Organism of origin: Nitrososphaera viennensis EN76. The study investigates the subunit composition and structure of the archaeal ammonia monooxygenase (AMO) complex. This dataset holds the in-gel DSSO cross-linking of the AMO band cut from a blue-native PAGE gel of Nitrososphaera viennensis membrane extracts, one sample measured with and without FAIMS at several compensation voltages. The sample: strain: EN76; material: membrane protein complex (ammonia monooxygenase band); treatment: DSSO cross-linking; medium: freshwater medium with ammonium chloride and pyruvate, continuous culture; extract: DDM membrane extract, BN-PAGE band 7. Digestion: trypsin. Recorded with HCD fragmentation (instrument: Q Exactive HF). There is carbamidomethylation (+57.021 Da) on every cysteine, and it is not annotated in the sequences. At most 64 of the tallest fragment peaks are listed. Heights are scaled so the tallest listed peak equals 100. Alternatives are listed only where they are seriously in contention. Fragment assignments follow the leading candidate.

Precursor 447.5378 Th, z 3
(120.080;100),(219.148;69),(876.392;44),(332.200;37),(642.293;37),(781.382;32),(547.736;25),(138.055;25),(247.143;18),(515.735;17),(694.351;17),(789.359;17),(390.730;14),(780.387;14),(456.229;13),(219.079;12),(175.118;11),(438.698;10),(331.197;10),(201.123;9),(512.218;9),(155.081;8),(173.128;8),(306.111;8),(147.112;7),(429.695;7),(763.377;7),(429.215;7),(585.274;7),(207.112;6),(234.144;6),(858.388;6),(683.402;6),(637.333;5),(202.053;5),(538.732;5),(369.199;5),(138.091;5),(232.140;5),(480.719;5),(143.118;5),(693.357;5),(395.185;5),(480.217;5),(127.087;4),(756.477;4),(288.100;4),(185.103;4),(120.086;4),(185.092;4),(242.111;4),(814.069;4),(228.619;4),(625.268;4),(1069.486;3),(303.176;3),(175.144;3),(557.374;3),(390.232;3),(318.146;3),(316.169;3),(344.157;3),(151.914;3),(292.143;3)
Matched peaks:
- 175.118: y_1 +R
- 232.140: y_2 +G
- 369.199: y_3 +H
- 185.103: y_3++
- 456.229: y_4 +S
- 228.619: y_4++
- 585.274: y_5 +E
- 642.293: y_6 +G
- 789.359: y_7 +F
- 395.185: y_7++
- 876.392: y_8 +S
- 438.698: y_8++
- 512.218: y_9++ +M(ox)
- 547.736: y_10++ +A
- 247.143: b_2 +FV
- 625.268: y_6-NH3
- 858.388: y_8-H2O
- 429.695: y_8-H2O++
- 480.217: y_9-CH4SO++
- 515.735: y_10-CH4SO++
- 538.732: y_10-H2O++
- 219.148: a_2
- 219.079: internal AM(ox)
- 288.100: internal AM(ox)S-H2O
- 306.111: internal AM(ox)S
- 318.146: internal VAM(ox)
- 120.080: F immonium
- 480.719: y_9-CH4SO++ isotope
Candidate sequences:
1. FVAM(ox)SFGESHGR | 99%
Modifications: oxidation on M4; Monoisotopic mass: 1339.5979 Da; Protein: Chorismate synthase (aroC, A0A060HMH8); Stretches of unproven order: F1-V2